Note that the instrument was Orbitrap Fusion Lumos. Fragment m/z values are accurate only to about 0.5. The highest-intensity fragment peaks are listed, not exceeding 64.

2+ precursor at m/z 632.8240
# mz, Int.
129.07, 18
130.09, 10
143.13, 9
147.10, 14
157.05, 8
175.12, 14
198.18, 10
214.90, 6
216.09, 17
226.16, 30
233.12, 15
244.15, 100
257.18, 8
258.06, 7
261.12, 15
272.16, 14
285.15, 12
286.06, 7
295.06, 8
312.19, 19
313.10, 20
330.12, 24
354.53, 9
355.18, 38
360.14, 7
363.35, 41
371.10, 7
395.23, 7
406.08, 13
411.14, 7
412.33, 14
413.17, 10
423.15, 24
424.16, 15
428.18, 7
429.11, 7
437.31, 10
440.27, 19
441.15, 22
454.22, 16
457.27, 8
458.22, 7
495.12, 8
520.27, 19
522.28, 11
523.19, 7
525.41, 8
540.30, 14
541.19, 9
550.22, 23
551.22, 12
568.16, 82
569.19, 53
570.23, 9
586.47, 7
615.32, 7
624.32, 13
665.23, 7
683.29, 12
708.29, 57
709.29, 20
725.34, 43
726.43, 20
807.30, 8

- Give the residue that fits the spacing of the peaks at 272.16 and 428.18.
  The step is 156.02; arginine (R) has residue mass 156.10 and matches it.

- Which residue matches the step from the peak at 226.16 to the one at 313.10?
  The residue matching the gap of 86.94 is serine (S), residue mass 87.03.

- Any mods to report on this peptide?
  Yes. On the peptide: ammonia loss on the N-terminus.

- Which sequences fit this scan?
  [Ammonia-loss]-QNSQVPAERPR
Est. probability: 99%

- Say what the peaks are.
  175.12,y1
272.16,y2
428.18,y3
725.34,y6
363.35,y6^2+
520.27,y9^2+
226.16,b2
313.10,b3
441.15,b4
708.29,b7
157.05,y1-H2O
411.14,y3-NH3
295.06,b3-H2O
423.15,b4-H2O
522.28,b5-H2O
285.15,a3
540.30,b5 or y4-NH3
709.29,b7 isotope
726.43,y6 isotope

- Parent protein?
  Small ribosomal subunit protein mS29 (Dap3, Q9ER88), residues 29 to 39.

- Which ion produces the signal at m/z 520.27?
  The peak at m/z 520.27 is assigned to y9^2+, which represents the last 9 residues (SQVPAERPR), charge 2+.